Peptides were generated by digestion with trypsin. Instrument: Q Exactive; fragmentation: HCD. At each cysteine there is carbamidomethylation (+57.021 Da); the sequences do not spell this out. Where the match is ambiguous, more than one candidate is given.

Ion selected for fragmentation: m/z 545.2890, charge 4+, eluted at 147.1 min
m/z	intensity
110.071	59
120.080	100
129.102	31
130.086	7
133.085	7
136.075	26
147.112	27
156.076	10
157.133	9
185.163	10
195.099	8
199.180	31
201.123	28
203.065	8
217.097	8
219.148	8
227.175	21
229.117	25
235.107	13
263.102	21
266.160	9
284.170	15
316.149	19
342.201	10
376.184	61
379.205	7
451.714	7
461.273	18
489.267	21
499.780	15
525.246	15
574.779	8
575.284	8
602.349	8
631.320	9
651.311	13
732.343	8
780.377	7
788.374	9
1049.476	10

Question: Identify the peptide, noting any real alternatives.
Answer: FDLIILSDLVFNHTEHHK - firm

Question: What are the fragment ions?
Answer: immonium H 110.071; immonium F 120.080; y1-H2O 129.102; y1-NH3 130.086; y1 147.112; int(LI-CO) 199.180; int(LS) 201.123; int(SD) 203.065; int(LI) 227.175; int(DL) 229.117; a2 235.107; b2 263.102; y2-H2O 266.160; y2 284.170; int(LSD) 316.149; int(DLI) 342.201; b3 376.184; y7^2 451.714; a4 461.273; b4 489.267; y8^2 525.246; y9^2 574.779; y9^2 isotope 575.284; b5 602.349; y10^2 631.320; y5 651.311; y12^2 732.343; y13-NH3^2 780.377; y6 788.374; y8 1049.476

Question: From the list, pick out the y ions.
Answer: y1, y2, y5, y6, y7, y8, y9, y10 and y12.

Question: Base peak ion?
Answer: The ion observed at m/z 120.080 is immonium F. It represents the immonium ion of phenylalanine.

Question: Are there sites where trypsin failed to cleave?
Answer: Missed sites: 0.